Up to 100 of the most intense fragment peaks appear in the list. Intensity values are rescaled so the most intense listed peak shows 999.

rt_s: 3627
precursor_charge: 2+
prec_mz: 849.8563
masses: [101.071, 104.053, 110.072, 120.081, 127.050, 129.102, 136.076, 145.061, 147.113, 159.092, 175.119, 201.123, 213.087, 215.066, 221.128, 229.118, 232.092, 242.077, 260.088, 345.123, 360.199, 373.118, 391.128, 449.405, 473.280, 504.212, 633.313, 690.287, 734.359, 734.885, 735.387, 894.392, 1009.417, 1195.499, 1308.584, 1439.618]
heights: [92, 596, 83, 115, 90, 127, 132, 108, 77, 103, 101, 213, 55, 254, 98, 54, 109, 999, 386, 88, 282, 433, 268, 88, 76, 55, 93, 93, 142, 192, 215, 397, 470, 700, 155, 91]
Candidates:
* (cam)-DSMIWDC(cam)TC(cam)IGAGR [70%]
* D(cam)SMIWDC(cam)TC(cam)IGAGR [5%]
* none of these [25%]
Too few site-determining ions to place the modification firmly.
Identified fragments for the first candidate: 175.119 is y1, 360.199 is y4, 473.280 is y5, 633.313 is y6, 734.359 is y7, 894.392 is y8, 1009.417 is y9, 1195.499 is y10, 1308.584 is y11, 1439.618 is y12, 260.088 is b2, 391.128 is b3, 504.212 is b4, 690.287 is b5, 242.077 is b2-H2O, 373.118 is b3-H2O, 145.061 is a1, 232.092 is a2, 104.053 is Imm-M, 159.092 is Imm-W

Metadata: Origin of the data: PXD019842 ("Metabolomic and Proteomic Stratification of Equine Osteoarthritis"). The sample comes from Equus caballus. Peptides were produced with trypsin as the protease. Source instrument: Q Exactive.